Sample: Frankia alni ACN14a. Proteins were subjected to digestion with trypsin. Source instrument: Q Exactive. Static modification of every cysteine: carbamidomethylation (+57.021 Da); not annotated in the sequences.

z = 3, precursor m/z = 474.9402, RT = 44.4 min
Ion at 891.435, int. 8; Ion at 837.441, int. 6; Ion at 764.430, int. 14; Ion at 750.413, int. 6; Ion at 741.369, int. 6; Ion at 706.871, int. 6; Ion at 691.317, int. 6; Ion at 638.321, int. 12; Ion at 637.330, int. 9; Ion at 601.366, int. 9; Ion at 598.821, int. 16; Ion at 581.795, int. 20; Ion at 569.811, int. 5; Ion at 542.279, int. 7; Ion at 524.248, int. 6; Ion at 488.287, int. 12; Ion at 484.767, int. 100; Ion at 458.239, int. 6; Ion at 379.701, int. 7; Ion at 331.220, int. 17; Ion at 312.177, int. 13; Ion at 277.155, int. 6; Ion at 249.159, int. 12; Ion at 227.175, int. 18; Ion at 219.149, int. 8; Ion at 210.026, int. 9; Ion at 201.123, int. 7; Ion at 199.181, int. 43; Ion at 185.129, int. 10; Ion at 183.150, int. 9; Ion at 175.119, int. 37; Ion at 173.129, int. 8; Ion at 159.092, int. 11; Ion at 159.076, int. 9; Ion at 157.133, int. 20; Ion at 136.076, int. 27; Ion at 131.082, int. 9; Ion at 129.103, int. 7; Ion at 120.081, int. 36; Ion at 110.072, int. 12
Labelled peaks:
* 175.119 = y1+
* 331.220 = y2+
* 379.701 = y7++
* 484.767 = y9++
* 542.279 = y10++
* 598.821 = y11++
* 227.175 = b2+
* 741.369 = y7-NH3+
* 199.181 = a2+
* 131.082 = internal TG-CO
* 159.076 = internal TG
Candidates, best first:
#1 LLLDPLGPTGDRR - firm
Mods: none
Chemical formula: C62H107N19O19
Organism: Frankia alni
Observed mass: 1421.799 Da